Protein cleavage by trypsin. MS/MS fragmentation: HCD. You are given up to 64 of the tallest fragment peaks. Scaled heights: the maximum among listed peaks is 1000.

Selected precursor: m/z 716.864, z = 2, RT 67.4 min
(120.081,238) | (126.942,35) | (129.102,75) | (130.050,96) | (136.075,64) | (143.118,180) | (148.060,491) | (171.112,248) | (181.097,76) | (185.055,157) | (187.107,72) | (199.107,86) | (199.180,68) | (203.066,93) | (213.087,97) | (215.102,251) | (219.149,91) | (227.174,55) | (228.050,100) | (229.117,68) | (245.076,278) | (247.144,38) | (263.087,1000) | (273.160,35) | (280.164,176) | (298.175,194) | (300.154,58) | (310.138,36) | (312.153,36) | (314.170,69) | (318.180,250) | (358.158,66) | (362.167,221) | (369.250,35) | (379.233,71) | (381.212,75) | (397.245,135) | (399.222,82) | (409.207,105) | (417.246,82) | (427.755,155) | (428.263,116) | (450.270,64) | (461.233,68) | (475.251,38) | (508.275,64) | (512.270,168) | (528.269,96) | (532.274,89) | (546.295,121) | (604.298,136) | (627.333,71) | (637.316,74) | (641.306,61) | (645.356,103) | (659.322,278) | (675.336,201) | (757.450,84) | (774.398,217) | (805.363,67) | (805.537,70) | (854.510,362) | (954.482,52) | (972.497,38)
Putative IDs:
1. AVFVDLEPTVVDE: confident, 99%
PTMs: none
Calculated monoisotopic mass: 1431.7133 Da
Intensity explained: 64%
Bonds covered: 9 of 12
Measured neutral mass: 1431.713 Da
Ions assigned: 120.081 immonium F, 130.050 y1-H2O, 143.118 a2, 148.060 y1, 171.112 b2, 181.097 int. PT-H2O, 187.107 int. VD-CO, 199.107 int. PT, 215.102 int. VD, 219.149 int. VF-CO, 229.117 int. DL, 245.076 y2-H2O, 247.144 int. VF, 263.087 y2, 280.164 int. PTV-H2O, 298.175 int. PTV, 314.170 int. VVD, 318.180 b3, 358.158 int. DLE, 362.167 int. FVD, 397.245 int. PTVV, 417.246 b4, 475.251 int. FVDL, 512.270 int. PTVVD, 532.274 b5, 641.306 y6-H2O, 645.356 b6, 659.322 y6, 774.398 b7, 954.482 b9-H2O, 972.497 b9